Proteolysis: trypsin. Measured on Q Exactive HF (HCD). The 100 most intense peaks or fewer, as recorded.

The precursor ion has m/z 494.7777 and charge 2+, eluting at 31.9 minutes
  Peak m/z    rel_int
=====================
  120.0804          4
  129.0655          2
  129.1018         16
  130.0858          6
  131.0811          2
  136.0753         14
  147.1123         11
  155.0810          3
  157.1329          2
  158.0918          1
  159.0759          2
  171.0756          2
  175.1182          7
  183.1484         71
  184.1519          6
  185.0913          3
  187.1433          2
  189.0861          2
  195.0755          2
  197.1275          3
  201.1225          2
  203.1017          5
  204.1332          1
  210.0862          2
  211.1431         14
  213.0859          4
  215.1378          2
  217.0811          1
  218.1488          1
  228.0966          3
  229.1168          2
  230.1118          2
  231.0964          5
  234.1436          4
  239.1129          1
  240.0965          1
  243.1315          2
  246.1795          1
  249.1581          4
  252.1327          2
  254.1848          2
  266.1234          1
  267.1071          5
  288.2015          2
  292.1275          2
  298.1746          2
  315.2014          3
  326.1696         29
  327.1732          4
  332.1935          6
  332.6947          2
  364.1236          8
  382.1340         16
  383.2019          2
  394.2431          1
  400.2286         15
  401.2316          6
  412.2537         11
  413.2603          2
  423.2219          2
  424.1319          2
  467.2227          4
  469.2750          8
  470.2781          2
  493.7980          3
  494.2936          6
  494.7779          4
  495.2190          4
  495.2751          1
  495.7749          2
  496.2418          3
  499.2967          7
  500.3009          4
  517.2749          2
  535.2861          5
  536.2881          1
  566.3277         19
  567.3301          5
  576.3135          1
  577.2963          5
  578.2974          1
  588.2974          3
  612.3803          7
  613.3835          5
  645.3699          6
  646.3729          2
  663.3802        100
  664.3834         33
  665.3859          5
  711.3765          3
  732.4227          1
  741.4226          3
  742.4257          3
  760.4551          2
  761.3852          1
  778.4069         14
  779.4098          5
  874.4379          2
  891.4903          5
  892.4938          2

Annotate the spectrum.
147.1123 y1 | 218.1488 y2 | 315.2014 y3 | 412.2537 y4 | 469.2750 y5 | 566.3277 y6 | 663.3802 y7 | 332.1935 y7 2+ | 778.4069 y8 | 891.4903 y9 | 211.1431 b2 | 326.1696 b3 | 423.2219 b4 | 577.2963 b6 | 129.1018 y1-H2O | 130.0858 y1-NH3 | 201.1225 y2-NH3 | 394.2431 y4-H2O | 761.3852 y8-NH3 | 183.1484 a2 | 298.1746 a3 | 494.7779 prec 2+ | 155.0810 internal PG | 185.0913 internal DP-CO | 213.0859 internal DP | 229.1168 internal ID | 252.1327 internal PPG | 517.2749 internal PPGPPA | 184.1519 a2 M+1 | 327.1732 b3 M+1 | 332.6947 y7 2+ M+1 | 413.2603 y4 M+1 | 470.2781 y5 M+1 | 495.2751 prec 2+ M+1 | 495.7749 prec 2+ M+2 | 567.3301 y6 M+1 | 578.2974 b6 M+1 | 664.3834 y7 M+1 | 665.3859 y7 M+2 | 779.4098 y8 M+1 | 892.4938 y9 M+1

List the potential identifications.
PIDPPGPPAK - 99%

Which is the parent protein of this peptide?
Titin (Ttn, A2ASS6), residues 28952 to 28961.

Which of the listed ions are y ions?
y1, y2, y3, y4, y5, y6, y7, y8 and y9.

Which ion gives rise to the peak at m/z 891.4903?
The peak at m/z 891.4903 is the ion y9, which here means the last 9 residues (IDPPGPPAK), charge 1+.